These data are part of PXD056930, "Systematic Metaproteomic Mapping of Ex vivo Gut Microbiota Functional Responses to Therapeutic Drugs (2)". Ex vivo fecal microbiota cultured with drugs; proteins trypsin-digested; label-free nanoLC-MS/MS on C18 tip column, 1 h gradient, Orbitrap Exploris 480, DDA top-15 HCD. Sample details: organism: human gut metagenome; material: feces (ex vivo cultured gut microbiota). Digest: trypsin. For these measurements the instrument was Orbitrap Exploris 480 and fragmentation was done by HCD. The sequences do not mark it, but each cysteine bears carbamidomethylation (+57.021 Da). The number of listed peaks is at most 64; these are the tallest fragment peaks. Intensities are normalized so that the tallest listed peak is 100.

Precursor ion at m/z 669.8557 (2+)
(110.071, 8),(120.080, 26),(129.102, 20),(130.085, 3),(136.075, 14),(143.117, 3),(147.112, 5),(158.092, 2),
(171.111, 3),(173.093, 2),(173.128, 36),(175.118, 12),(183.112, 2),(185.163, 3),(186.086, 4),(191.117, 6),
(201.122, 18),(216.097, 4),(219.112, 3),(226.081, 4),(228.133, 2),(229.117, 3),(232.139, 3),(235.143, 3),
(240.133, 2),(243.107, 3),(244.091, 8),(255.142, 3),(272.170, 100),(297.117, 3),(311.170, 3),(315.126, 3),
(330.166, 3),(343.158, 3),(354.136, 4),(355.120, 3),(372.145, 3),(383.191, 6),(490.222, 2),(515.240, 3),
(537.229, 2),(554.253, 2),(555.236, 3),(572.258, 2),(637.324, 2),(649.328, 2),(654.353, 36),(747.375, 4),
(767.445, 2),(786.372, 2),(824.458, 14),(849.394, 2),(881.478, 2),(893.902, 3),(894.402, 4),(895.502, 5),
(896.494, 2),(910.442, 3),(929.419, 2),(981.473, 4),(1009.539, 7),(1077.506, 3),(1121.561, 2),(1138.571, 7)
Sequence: TVENAGIPGLDPR - 99%
Molecular formula: C57H95N17O20
Calculated mass: 1337.6939 Da
Intensity explained: 67%
Backbone bonds with an ion: 8 of 12
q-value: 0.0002
Precursor neutral mass: 1337.697 Da
Residues whose order the peaks leave open: T1-V2, P8-D11
What each peak is:
143.117 int(GI-CO)
158.092 y1-NH3
171.111 int(GI)
173.128 a2
175.118 y1
183.112 b2-H2O
186.086 int(NA)
201.122 b2
216.097 int(EN-CO)
226.081 int(EN-H2O)
229.117 int(VE)
243.107 int(NAG)
244.091 int(EN)
255.142 y2-NH3
272.170 y2
297.117 int(ENA-H2O)
315.126 int(ENA)
330.166 b3
343.158 int(VEN)
383.191 int(PGLD)
515.240 b5
554.253 b6-H2O
555.236 b6-NH3
572.258 b6
637.324 y6-NH3
654.353 y6
767.445 y7
824.458 y8
895.502 y9
1009.539 y10
1121.561 y11-NH3
1138.571 y11